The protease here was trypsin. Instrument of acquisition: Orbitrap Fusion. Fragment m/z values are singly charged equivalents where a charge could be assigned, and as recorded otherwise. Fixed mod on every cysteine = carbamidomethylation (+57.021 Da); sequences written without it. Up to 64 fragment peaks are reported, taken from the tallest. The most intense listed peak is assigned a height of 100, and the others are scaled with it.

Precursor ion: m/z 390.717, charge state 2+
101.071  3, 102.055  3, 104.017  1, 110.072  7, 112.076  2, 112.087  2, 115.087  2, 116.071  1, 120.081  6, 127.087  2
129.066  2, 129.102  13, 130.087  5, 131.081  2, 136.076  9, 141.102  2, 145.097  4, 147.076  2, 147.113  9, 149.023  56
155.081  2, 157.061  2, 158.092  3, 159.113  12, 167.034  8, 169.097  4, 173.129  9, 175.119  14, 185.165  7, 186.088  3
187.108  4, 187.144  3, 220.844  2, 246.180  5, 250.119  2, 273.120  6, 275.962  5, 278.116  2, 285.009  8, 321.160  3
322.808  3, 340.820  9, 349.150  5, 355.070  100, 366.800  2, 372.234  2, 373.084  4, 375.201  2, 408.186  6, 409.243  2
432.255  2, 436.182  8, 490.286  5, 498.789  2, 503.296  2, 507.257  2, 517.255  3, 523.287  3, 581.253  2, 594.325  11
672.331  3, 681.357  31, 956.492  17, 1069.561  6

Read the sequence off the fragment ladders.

The precursor at m/z 390.717, charge 2+, has a neutral mass of 779.419 Da.

y ions in order from the C-terminus, measured from water plus a proton (19.018):
y1 147.113: +128.095 = K
y2 246.180: +99.067 = V
y3 409.243: +163.063 = Y
y4 523.287: +114.044 = N
y5 594.325: +71.038 = A
y6 681.357: +87.032 = S
Step from the final y ion to the whole peptide (MH+): 99.07 = V

With a calculated mass of 779.418 Da, VSANYVK is the matched peptide.

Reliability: near certain, 99%
Peak annotations:
y1-H2O 129.102
y1-NH3 130.087
immonium Y 136.076
y1 147.113
a2 159.113
b2-H2O 169.097
b2 187.108
y2 246.180
int SAN 273.120
int ANY 349.150
y3 409.243
int SANY 436.182
y4 523.287
y5 594.325
y6 681.357